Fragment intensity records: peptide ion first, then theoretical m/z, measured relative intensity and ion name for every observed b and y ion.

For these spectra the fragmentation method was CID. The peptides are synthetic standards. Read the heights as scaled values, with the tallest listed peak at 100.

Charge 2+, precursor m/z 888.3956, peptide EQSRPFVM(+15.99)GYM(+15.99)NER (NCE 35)
258.108,1% "b2"
345.140,2% "b3"
418.204,5% "y3"
422.719,1% "b7^2+"
496.237,7% "b8^2+"
501.242,15% "b4"
516.218,1% "y8^2+"
524.748,1% "b9^2+"
565.240,5% "y4"
598.294,2% "b5"
679.797,3% "b11^2+"
716.329,5% "y11^2+"
728.303,11% "y5"
736.818,2% "b12^2+"
745.363,8% "b6"
759.845,15% "y12^2+"
785.325,12% "y6"
801.340,6% "b13^2+"
844.431,100% "b7"
932.360,3% "y7"
991.467,4% "b8"
1178.497,2% "y9"
1211.551,17% "b10"
1275.550,11% "y10"
1358.587,1% "b11"
1601.672,7% "b13"

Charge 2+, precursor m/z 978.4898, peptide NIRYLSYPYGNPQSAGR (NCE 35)
303.178,8% "y3"
384.235,13% "b3"
390.210,11% "y4"
475.228,8% "y9^2+"
504.269,13% "b8^2+"
518.268,7% "y5"
523.754,5% "y10^2+"
605.286,13% "y11^2+"
614.311,8% "b10^2+"
615.321,32% "y6"
648.802,18% "y12^2+"
660.383,19% "b5"
671.333,8% "b11^2+"
705.344,9% "y13^2+"
729.364,38% "y7"
786.385,21% "y8"
827.405,34% "b14^2+"
864.926,74% "y15^2+"
891.434,19% "b16^2+"
910.478,59% "b7"
921.468,50% "y16^2+"
949.449,77% "y9"
1007.531,6% "b8"
1046.501,100% "y10"
1170.594,22% "b9"
1209.565,37% "y11"
1227.616,30% "b10"
1296.597,63% "y12"
1341.659,51% "b11"
1409.681,36% "y13"
1572.744,30% "y14"
1653.802,6% "b14"
1781.861,31% "b16"

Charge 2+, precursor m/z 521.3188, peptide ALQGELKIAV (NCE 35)
185.128,13% "b2"
189.123,27% "y2"
272.197,1% "y5^2+"
302.207,7% "y3"
313.187,18% "b3"
336.718,1% "y6^2+"
365.229,1% "y7^2+"
370.208,7% "b4"
370.719,7% "b7^2+"
427.261,9% "b8^2+"
429.258,100% "y8^2+"
430.302,19% "y4"
462.779,93% "b9^2+"
485.800,8% "y9^2+"
499.251,16% "b5"
543.386,20% "y5"
612.335,17% "b6"
672.429,9% "y6"
729.451,75% "y7"
740.430,14% "b7"
853.514,69% "b8"
857.509,16% "y8"
924.551,32% "b9"
970.593,1% "y9"

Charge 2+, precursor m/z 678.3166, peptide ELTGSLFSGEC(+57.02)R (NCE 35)
243.134,3% "b2"
335.150,13% "y2"
344.182,3% "b3"
378.161,1% "y6^2+"
401.203,1% "b4"
464.192,9% "y3"
478.219,2% "y8^2+"
488.235,7% "b5"
506.729,8% "y9^2+"
521.214,51% "y4"
557.253,55% "y10^2+"
601.319,13% "b6"
608.246,85% "y5"
748.388,15% "b7"
755.314,100% "y6"
835.420,15% "b8"
868.398,31% "y7"
892.441,2% "b9"
955.430,10% "y8"
1012.452,24% "y9"
1021.484,5% "b10"
1113.499,19% "y10"
1181.514,3% "b11"
1226.583,4% "y11"

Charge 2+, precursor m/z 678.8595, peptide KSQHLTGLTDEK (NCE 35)
216.134,2% "b2"
276.155,34% "y2"
331.671,1% "y6^2+"
344.193,2% "b3"
348.195,1% "b6^2+"
382.195,1% "y7^2+"
391.182,8% "y3"
481.252,12% "b4"
483.772,3% "b9^2+"
492.230,13% "y4"
507.267,13% "y9^2+"
541.285,12% "b10^2+"
571.296,4% "y10^2+"
594.336,25% "b5"
605.807,32% "b11^2+"
614.812,92% "y11^2+"
662.336,27% "y6"
695.383,10% "b6"
752.405,4% "b7"
763.383,48% "y7"
865.489,21% "b8"
876.467,30% "y8"
966.537,12% "b9"
1013.526,30% "y9"
1081.564,100% "b10"
1141.585,7% "y10"
1210.606,22% "b11"
1228.617,20% "y11"

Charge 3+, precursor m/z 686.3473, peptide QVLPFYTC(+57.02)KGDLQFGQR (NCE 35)
228.134,2% "b2"
254.137,1% "y4^2+"
303.178,1% "y2"
318.167,1% "y5^2+"
341.218,3% "b3"
360.199,3% "y3"
374.709,1% "y6^2+"
432.222,1% "y7^2+"
438.271,1% "b4"
460.733,2% "y8^2+"
507.267,8% "y4"
524.780,1% "y9^2+"
569.292,2% "b9^2+"
585.340,3% "b5"
604.796,6% "y10^2+"
635.326,7% "y5"
655.316,20% "b11^2+"
655.320,20% "y11^2+"
711.858,2% "b12^2+"
736.851,8% "y12^2+"
748.403,8% "b6"
748.410,8% "y6"
858.912,100% "y14^2+"
863.437,3% "y7"
877.932,2% "b15^2+"
915.454,50% "y15^2+"
920.458,7% "y8"
941.961,1% "b16^2+"
964.988,3% "y16^2+"
1009.481,1% "b8"
1048.553,1% "y9"
1137.576,1% "b9"
1194.598,1% "b10"
1208.584,1% "y10"
1309.625,1% "b11"
1309.632,1% "y11"